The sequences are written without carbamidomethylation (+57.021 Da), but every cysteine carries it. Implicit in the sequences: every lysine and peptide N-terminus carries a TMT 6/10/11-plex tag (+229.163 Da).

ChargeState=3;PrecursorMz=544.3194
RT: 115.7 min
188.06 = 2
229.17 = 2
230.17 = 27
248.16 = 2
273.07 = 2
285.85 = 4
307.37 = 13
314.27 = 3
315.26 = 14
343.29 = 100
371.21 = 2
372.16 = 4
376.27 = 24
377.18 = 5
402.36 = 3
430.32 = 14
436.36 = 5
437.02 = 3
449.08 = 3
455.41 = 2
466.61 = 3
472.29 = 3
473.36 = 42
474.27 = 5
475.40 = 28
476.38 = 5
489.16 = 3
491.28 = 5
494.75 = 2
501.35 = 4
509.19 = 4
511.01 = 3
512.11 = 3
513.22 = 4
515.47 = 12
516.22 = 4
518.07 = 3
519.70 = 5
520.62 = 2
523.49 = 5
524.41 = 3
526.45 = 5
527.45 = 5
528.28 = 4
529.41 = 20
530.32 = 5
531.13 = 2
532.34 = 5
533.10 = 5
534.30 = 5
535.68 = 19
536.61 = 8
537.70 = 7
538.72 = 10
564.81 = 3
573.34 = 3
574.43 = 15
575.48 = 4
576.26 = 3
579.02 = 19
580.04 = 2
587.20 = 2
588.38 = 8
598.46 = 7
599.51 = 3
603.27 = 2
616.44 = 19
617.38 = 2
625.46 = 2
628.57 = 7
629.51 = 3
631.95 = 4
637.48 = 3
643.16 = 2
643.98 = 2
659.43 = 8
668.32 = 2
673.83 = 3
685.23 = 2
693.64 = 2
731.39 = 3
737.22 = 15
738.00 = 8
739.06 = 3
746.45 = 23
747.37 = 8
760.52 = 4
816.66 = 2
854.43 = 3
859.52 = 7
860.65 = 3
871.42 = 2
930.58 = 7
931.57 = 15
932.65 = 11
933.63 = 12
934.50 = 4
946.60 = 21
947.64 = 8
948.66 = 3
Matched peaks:
- 376.27: y1
- 475.40: y2
- 574.43: y3
- 760.52: y4
- 946.60: y5
- 473.36: y5++
- 343.29: b4++
- 871.42: b5
- 529.41: b6++
- 579.02: b7++
- 538.72: parent-H2O+++
- 377.18: y1 iso1
- 476.38: y2 iso1
- 575.48: y3 iso1
- 947.64: y5 iso1
Peptide: RPSDWWVVK
Certainty: high, 99%
Modifications: only the fixed ones
Theoretical neutral mass: 1629.9397 Da
Precursor mass error: -2.0 ppm
Explained intensity: 39%
Bonds covered: 5 of 8
Source protein: Centromere protein C (CENPC, Q03188)
Protein's organism: Homo sapiens
Order not shown by the fragments: R1-D4

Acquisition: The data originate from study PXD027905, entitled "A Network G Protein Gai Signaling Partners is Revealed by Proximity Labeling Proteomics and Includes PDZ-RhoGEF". In terms of species, the sample is from Homo sapiens. Proteins were digested with trypsin. The measurements used Orbitrap Fusion as the mass spectrometer and CID for fragmentation. MS2 resolution: low (0.5 m/z tolerance).